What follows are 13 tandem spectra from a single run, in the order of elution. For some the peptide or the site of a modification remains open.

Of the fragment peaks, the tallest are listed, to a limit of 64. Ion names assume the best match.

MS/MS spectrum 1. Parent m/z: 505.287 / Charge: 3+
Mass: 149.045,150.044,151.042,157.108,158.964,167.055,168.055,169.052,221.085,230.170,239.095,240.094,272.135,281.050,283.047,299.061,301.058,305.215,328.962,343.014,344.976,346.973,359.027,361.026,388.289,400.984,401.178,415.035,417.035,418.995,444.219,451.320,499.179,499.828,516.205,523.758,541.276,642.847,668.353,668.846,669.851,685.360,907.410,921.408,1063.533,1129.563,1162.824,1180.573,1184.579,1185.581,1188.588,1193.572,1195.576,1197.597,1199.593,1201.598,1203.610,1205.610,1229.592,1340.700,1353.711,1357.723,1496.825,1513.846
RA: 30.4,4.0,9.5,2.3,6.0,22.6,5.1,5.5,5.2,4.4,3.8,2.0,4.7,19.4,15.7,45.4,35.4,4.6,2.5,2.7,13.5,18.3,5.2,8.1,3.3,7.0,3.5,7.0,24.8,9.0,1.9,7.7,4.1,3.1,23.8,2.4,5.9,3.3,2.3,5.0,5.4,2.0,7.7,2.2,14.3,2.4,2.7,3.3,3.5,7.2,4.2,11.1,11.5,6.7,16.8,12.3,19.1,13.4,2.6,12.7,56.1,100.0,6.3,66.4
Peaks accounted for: precursor 1513.846; b4 516.205; b6 1063.533; y1 451.320; b2 272.135; tag ion 305.215; b4-NH3 499.179; b3 401.178; y3++ 499.828; b6-NH3++ 523.758
Call: RDEDK[TMTpro]DK[TMTpro]
Chance of being right: 0.55

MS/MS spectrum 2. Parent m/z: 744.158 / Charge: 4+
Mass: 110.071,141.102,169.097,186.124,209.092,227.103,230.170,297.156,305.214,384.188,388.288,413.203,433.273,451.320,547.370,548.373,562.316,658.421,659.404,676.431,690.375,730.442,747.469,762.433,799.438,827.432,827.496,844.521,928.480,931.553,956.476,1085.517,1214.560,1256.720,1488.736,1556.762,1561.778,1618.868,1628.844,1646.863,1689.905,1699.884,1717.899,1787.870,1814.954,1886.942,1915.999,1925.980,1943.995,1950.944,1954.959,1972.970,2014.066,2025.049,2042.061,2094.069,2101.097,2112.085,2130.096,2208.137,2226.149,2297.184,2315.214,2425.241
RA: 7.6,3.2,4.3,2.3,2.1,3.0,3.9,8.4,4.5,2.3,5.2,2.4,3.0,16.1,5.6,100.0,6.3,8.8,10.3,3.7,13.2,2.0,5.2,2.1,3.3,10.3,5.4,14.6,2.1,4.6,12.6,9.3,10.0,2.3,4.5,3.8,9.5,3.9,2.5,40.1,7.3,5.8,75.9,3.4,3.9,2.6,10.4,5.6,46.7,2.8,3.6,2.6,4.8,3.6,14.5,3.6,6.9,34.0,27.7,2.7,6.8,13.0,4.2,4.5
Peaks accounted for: y2 548.373; b9 1717.899; b11 1943.995; b8 1646.863; b13-H2O 2112.085; b13 2130.096; y1 451.320; y5 844.521; b3 690.375; b5 956.476; a11 1915.999; y3-NH3 659.404; b4 827.432; b7 1214.560; b6 1085.517; y3-H2O 658.421; internal PAQ 297.156; immonium H 110.071; a9 1689.905; b2 562.316; b9-H2O 1699.884; b11-H2O 1925.980; y5-NH3 827.496; y4 747.469; y6 931.553; tag ion 305.214; internal AP 169.097; b10 1814.954; a8 1618.868; y3 676.431; b12-H2O 2025.049; a4 799.438; internal AP-CO 141.102; b1 433.273; internal PE 227.103; b8-H2O 1628.844; internal PEVS 413.203; internal SPAQ 384.188; y9 1256.720; a5 928.480; internal EEK[TMTpro]A 762.433; internal PE-H2O 209.092; y4-NH3 730.442
Call: [TMTpro]-QEQHEEEK[TMTpro]APEVSPAQPK[TMTpro]
Chance of being right: 0.99
Cleavages seen: 17 of 17

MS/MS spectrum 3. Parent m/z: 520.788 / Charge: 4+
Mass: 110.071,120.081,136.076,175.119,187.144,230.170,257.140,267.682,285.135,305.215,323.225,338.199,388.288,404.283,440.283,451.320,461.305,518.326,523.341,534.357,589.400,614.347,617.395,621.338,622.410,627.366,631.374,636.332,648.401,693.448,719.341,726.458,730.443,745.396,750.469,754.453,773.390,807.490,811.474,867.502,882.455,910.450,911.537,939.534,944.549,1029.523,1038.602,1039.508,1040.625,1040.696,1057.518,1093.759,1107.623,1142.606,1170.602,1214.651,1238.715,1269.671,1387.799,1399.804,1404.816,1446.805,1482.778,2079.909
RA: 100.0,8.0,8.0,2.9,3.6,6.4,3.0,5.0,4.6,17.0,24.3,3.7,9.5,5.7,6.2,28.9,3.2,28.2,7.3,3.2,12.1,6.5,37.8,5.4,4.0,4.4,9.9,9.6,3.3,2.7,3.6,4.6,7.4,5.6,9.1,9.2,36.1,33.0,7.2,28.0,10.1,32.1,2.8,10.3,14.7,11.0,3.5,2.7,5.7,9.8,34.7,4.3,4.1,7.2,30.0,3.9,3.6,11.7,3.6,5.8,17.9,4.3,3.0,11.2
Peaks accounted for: immonium H 110.071; b3 773.390; b5 1057.518; b4 910.450; b6 1170.602; y1 451.320; tag ion 305.215; b7 1269.671; a5 1029.523; a4 882.455; b2 636.332; immonium F 120.081; a6 1142.606; y4 811.474; a3 745.396; internal HF 285.135; y3-CH4SO 648.401; y2-CH4SO 534.357; b9 1482.778; internal HF-CO 257.140; b5-H2O 1039.508
Call: [TMTpro]-EW[Oxidation]HHFLVVNM[Oxidation]K[TMTpro]
Chance of being right: 0.75

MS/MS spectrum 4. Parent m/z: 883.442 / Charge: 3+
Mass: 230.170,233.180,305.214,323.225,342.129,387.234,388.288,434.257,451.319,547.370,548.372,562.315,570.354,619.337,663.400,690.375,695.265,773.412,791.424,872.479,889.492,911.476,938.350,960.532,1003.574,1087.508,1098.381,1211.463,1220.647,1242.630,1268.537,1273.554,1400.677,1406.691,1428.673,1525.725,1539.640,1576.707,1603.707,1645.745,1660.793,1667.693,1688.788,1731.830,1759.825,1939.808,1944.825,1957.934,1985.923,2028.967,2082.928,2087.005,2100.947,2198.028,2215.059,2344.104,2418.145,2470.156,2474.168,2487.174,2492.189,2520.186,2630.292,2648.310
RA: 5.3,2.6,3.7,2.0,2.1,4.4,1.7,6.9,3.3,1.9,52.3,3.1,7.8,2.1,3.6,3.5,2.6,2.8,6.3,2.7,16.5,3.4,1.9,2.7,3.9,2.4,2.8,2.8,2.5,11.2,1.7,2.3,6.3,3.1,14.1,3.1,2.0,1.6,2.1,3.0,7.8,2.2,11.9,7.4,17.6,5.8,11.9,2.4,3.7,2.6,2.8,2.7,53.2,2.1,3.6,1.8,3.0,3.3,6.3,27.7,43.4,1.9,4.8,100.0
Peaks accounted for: -
Call: not identified

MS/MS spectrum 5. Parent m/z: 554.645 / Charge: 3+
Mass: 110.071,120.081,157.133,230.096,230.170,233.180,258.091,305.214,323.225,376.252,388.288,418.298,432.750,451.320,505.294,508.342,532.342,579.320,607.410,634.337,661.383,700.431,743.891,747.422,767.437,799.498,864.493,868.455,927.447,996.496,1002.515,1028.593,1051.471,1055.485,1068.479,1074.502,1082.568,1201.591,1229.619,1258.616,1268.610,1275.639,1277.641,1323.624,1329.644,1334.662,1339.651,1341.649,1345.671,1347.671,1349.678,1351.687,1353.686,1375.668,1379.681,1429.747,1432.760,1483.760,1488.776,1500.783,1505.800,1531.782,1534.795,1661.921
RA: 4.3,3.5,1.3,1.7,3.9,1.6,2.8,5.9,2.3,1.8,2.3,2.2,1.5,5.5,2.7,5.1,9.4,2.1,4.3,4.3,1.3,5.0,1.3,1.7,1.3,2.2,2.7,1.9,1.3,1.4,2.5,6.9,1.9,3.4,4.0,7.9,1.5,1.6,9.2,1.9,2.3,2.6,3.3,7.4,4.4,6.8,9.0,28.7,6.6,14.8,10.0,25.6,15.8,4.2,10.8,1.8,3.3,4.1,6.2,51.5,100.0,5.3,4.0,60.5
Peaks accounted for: precursor 1661.921; y6 1028.593; tag ion 305.214; y1 451.320; b3 634.337; b2 505.294; y7++ 579.320; b1 376.252; b4 747.422; b7 1082.568
Call: [TMTpro]-AEELLAEEK[TMTpro] with a sodium ion in place of a proton (+21.982 Da); the site is not settled
Chance of being right: 0.40

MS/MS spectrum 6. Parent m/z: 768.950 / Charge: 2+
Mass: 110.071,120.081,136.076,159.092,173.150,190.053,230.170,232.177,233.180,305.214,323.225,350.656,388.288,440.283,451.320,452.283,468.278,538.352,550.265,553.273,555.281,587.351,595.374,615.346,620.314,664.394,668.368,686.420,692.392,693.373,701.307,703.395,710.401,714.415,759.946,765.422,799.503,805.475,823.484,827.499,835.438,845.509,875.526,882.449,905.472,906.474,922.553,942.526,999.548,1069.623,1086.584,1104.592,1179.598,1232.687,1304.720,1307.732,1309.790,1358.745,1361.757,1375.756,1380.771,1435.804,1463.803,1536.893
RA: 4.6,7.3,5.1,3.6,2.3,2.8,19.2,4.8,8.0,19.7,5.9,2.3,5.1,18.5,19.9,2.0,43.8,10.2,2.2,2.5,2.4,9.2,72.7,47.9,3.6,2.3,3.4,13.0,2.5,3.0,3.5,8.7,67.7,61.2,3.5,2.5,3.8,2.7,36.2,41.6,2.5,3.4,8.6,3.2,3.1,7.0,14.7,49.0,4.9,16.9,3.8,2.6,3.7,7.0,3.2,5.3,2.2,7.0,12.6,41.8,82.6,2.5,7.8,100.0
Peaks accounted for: precursor 1536.893; y3 595.374; y4 710.401; b3 714.415; b5 942.526; b2 615.346; b1 468.278; b4 827.499; y5 823.484; y1 451.320; tag ion 305.214; a1 440.283; y7 1069.623; y6 922.553; a3 686.420; y2 538.352; a2 587.351; immonium F 120.081; immonium Y 136.076; b6 999.548; a4 799.503; b7 1086.584; precursor-H2O++ 759.946; y4-NH3 693.373; y5-H2O 805.475; y4-H2O 692.392
Call: [TMTpro]-YFVLN[Deamidated]GSK[TMTpro]
Chance of being right: 0.99
Cleavages seen: 7 of 7

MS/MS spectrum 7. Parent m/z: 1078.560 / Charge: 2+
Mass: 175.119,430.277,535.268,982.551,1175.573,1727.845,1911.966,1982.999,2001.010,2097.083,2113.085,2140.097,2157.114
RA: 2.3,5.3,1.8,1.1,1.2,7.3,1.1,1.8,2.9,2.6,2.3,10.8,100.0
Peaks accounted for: y4 430.277; y1 175.119; b7 982.551
Call: [TMTpro]-GVGIISEGNETVEDIAAR + a sodium ion in place of a proton (+21.982 Da) (site open)
Chance of being right: 0.40

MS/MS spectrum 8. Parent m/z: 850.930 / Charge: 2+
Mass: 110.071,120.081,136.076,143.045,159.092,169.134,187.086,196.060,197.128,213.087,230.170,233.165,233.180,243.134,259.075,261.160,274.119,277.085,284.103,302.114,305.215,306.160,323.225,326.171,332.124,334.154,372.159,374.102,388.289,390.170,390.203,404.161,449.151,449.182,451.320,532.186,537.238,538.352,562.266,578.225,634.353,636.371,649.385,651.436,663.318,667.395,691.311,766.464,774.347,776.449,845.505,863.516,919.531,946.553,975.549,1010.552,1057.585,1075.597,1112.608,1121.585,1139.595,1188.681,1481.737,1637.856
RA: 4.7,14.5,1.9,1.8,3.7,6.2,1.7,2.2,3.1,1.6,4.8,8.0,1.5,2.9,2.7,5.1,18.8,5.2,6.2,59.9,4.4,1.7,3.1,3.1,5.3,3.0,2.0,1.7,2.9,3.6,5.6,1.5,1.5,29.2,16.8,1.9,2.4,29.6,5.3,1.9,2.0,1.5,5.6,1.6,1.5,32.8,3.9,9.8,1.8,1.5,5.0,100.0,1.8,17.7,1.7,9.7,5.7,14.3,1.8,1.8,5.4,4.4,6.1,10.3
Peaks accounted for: y5 863.516; b2 302.114; y3 667.395; y2 538.352; b3 449.182; a2 274.119; y6-CH4SO 946.553; y1 451.320; immonium F 120.081; y7-CH4SO 1075.597; y4 766.464; y6 1010.552; internal FI-CO 233.165; b2-H2O 284.103; internal PV-CO 169.134; y3-H2O 649.385; internal FIE 390.203; y7 1139.595; b4 562.266; internal EM[Oxidation] 277.085; internal FI 261.160; y5-H2O 845.505; tag ion 305.215; y8-CH4SO 1188.681; b5 691.311; immonium W 159.092; internal IEM[Oxidation] 390.170; internal PV 197.128; internal PVE 326.171; internal WF 334.154; internal IE 243.134; internal EM[Oxidation]-H2O 259.075; internal FIEM[Oxidation] 537.238; internal IEM[Oxidation]-H2O 372.159; b6-CH4SO 774.347; y7-H2O 1121.585; internal WF-CO 306.160; a5 663.318
Call: DWFIEM[Oxidation]PVESK[TMTpro]
Chance of being right: 0.99
Cleavages seen: 9 of 10

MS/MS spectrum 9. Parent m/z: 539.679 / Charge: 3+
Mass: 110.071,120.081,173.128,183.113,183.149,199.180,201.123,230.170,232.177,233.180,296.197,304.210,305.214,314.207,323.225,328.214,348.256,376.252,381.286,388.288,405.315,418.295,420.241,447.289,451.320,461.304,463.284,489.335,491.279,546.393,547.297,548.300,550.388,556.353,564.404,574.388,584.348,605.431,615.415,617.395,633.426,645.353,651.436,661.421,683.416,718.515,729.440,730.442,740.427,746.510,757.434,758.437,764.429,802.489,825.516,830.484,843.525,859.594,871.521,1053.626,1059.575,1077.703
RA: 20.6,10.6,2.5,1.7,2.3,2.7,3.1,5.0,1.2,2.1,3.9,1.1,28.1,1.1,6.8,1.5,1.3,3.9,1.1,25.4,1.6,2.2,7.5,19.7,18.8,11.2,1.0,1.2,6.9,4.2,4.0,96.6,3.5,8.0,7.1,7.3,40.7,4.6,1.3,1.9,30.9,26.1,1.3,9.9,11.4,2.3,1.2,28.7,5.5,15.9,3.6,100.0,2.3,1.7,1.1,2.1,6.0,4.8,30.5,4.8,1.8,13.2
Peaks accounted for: b5 758.437; b3 548.300; y3 633.426; b6 871.521; a5 730.442; tag ion 305.214; b4 645.353; y1 451.320; y4 746.510; b1 420.241; y2 564.404; b2 491.279; a6 843.525; b5-H2O 740.427; b8 1053.626; y5 859.594; y2-H2O 546.393; internal LIS[Dehydrated] 296.197; internal IS[Dehydrated] 183.113; y3-H2O 615.415; a2 463.284
Call: [TMTpro]-DAGPLLIS[Dehydrated]LK[TMTpro]
Chance of being right: 0.90
Cleavages seen: 9 of 9

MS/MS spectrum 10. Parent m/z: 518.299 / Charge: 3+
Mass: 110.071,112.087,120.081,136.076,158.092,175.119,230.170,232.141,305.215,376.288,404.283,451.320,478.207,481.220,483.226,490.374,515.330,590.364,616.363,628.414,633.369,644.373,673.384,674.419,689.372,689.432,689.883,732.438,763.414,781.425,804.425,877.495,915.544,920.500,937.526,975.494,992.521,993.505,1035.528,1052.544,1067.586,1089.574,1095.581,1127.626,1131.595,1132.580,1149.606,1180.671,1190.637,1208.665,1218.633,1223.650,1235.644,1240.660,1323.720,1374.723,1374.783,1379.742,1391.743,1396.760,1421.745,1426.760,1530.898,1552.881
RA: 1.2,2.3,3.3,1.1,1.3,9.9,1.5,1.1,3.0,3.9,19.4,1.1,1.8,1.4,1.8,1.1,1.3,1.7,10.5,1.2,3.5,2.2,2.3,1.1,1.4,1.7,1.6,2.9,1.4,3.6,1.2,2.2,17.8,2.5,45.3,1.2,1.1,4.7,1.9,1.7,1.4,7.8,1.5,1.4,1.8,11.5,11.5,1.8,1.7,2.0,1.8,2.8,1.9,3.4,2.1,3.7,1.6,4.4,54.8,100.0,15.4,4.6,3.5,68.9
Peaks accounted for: -
Call: none found

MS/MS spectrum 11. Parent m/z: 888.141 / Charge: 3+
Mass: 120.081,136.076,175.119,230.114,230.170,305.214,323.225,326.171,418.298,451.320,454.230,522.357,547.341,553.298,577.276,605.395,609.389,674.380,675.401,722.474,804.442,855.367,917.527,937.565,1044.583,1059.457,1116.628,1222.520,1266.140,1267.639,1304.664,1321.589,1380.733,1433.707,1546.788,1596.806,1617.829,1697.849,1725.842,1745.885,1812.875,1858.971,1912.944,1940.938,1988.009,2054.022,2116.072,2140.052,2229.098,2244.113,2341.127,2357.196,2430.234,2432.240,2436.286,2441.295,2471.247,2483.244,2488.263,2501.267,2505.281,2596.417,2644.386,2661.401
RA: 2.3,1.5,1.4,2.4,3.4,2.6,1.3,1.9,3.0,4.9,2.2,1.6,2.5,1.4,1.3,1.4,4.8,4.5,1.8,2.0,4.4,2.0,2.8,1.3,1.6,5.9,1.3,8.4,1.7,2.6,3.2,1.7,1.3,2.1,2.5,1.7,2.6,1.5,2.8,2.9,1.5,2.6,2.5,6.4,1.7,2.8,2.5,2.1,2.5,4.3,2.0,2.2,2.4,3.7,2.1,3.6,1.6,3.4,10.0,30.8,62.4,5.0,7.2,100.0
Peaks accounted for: b14 1940.938; y1 451.320; y3 609.389; b4 804.442; y9 1304.664; b1 418.298; y13 1745.885; b15 2054.022; b12 1725.842; b5 917.527; tag ion 305.214; y14 1858.971; y12 1617.829; b2 547.341; y16 2116.072; y11 1546.788; a14 1912.944; y10 1433.707; y4 722.474; b3 675.401; b11 1596.806; y15 1988.009; y2 522.357; a12 1697.849; b13 1812.875; y6 937.565; b7 1116.628
Call: [TMTpro]-LEQEIQALESEESQISAK[TMTpro] + a sodium ion in place of a proton (+21.982 Da) (site open)
Chance of being right: 0.90

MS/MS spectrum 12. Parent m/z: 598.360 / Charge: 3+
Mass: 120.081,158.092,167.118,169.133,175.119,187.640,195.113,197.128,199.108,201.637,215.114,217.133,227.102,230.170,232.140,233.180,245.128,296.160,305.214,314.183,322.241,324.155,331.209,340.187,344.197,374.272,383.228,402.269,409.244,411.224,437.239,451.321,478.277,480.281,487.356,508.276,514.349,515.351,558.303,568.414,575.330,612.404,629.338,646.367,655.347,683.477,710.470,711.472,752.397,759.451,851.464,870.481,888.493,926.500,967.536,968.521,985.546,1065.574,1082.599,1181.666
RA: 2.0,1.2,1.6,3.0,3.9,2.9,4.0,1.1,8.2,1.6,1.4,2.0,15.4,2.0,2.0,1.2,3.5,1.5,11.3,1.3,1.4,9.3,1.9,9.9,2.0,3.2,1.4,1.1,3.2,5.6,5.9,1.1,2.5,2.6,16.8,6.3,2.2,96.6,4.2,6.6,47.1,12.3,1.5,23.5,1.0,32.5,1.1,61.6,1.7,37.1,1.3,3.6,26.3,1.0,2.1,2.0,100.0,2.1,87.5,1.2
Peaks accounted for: y9 985.546; b2 515.351; y10 1082.599; b4 711.472; y5 575.330; y7 759.451; a4 683.477; y8 888.493; y6 646.367; a2 487.356; internal PE 227.102; b3 612.404; tag ion 305.214; internal PEL 340.187; internal PPE 324.155; internal PE-CO 199.108; internal PPELA 508.276; internal PPEL 437.239; internal PELA 411.224; y5-NH3 558.303; internal PP 195.113; y1 175.119; y8-H2O 870.481; internal PF 245.128; a1 374.272; internal PV-CO 169.133; y4 478.277; y10-NH3 1065.574; y9-H2O 967.536; immonium F 120.081; y2 232.140; internal PFV 344.197; y9-NH3 968.521; internal PF-CO 217.133; y3 331.209; internal PP-CO 167.118; y6-NH3 629.338; y2-NH3 215.114; y3-NH3 314.183; y1-NH3 158.092; y11 1181.666; internal PV 197.128; b1 402.269; internal PELAPF 655.347
Call: [TMTpro]-PLPVPPELAPFVGR
Chance of being right: 0.99
Cleavages seen: 13 of 13

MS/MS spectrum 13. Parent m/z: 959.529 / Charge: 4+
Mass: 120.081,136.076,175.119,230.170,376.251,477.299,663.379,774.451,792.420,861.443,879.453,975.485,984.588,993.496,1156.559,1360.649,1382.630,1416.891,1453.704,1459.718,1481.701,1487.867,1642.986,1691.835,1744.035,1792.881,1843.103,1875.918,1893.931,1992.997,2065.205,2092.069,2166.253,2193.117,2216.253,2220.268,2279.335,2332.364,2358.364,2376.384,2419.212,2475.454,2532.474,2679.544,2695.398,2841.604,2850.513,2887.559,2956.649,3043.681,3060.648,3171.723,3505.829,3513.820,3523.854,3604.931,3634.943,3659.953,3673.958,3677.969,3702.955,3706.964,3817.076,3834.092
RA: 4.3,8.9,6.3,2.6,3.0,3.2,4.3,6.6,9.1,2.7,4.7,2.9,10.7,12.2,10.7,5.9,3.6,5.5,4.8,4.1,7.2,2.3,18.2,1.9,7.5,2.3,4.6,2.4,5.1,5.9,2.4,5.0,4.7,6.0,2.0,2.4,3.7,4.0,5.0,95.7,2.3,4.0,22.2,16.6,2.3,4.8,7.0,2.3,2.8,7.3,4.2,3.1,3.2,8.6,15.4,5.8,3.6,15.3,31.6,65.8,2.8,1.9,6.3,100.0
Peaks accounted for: -
Call: unassigned

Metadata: Source species: Rattus norvegicus. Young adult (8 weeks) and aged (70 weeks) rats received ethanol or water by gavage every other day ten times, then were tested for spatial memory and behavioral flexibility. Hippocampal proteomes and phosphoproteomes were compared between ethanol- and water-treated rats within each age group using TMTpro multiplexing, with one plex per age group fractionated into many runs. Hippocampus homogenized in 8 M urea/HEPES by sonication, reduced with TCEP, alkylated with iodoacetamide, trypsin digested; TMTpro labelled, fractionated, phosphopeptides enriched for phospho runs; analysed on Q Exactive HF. Conditions of this sample: material: hippocampus; time: young adult (8 weeks old at start); tmt mix: ethanol gavage and water gavage rats; fraction: 14. Digested with trypsin. Mass spectrometer: Q Exactive HF.